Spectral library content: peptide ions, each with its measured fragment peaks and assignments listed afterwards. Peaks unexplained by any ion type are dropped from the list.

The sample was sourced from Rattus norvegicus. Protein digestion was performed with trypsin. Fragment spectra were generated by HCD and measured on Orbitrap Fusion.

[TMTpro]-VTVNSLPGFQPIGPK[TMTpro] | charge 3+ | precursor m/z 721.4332
120.081 [363] [imm. F]; 155.081 [657] [PG internal]
177.102 [101] [GF-28 internal]; 183.149 [479] [LP-28 internal]
205.097 [51] [GF internal]; 211.144 [104] [LP internal]
268.165 [81] [LPG internal]; 274.690 [136] [y(2)^2]
276.134 [155] [FQ internal]; 302.150 [320] [PGF internal]
303.200 [29] [y(3)^2]; 305.214 [162] [intact tag]
333.156 [45] [GFQ internal]; 376.287 [124] [a(1)]
404.282 [501] [b(1)]; 408.269 [44] [y(5)^2]
430.208 [466] [PGFQ internal]; 451.320 [460] [y(1)]
487.320 [82] [b(2)-18]; 505.330 [335] [b(2)]
548.372 [665] [y(2)]; 576.403 [50] [a(3)]
586.388 [123] [b(3)-18]; 587.384 [50] [y(3)-18]
604.398 [327] [b(3)]; 605.394 [999] [y(3)]
690.447 [34] [a(4)]; 718.441 [339] [b(4)]
718.478 [153] [y(4)]; 777.479 [83] [a(5)]
787.463 [387] [b(5)-18]; 805.474 [466] [b(5)]
815.530 [431] [y(5)]; 890.563 [125] [a(6)]
900.547 [209] [b(6)-18]; 918.557 [238] [b(6)]
926.563 [43] [y(6)-17]
Estimated confidence: 0.99

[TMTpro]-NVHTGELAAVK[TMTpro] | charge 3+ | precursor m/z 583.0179
305.214 [337] [intact tag]; 328.195 [266] [b(3)^2]
369.714 [111] [b(4)-18^2]; 378.719 [178] [b(4)^2]
398.225 [296] [b(5)-18^2]; 407.230 [184] [b(5)^2]
419.257 [552] [b(1)]; 451.319 [999] [y(1)]
462.746 [369] [b(6)-18^2]; 471.751 [570] [b(6)^2]
490.330 [213] [a(2)]; 518.325 [611] [b(2)]
528.293 [143] [b(7)^2]; 550.388 [255] [y(2)]
621.425 [117] [y(3)]; 655.386 [123] [b(3)]
692.461 [214] [y(4)]
Estimated confidence: 0.99

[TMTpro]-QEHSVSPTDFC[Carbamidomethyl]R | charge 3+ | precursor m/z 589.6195
120.081 [85] [imm. F]; 158.092 [114] [y(1)-17]
175.119 [660] [y(1)]; 267.108 [103] [EH internal]
305.214 [217] [intact tag]; 308.106 [75] [FC[Carbamidomethyl] internal]
314.134 [114] [PTD internal]; 318.123 [112] [y(2)-17]
335.149 [69] [y(2)]; 341.677 [73] [b(3)-17^2]
350.191 [697] [b(3)^2]; 384.701 [731] [b(4)-18^2]
393.707 [469] [b(4)^2]; 433.273 [525] [b(1)]
477.751 [70] [b(6)-18^2]; 482.218 [754] [y(3)]
534.320 [253] [a(2)]; 562.315 [999] [b(2)]
597.245 [94] [y(4)]; 698.290 [130] [y(5)]
699.372 [87] [b(3)]; 778.317 [73] [y(6)-17]
795.345 [359] [y(6)]; 882.377 [386] [y(7)]
981.445 [198] [y(8)]; 1068.478 [184] [y(9)]
Estimated confidence: 0.99

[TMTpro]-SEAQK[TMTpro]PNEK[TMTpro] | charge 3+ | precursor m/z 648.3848
305.214 [629] [intact tag]; 364.251 [50] [a(1)]
392.246 [213] [b(1)]; 451.320 [491] [y(1)]
493.294 [86] [a(2)]; 521.289 [344] [b(2)]
562.352 [86] [y(2)-18]; 564.331 [55] [a(3)]
576.848 [94] [b(5)^2]; 577.349 [117] [b(5)^2 13C]
580.362 [182] [y(2)]; 592.326 [234] [b(3)]
692.390 [59] [a(4)]; 694.406 [130] [y(3)]
720.384 [313] [b(4)]; 774.433 [48] [y(4)-17]
791.458 [999] [y(4)]
Estimated confidence: 0.99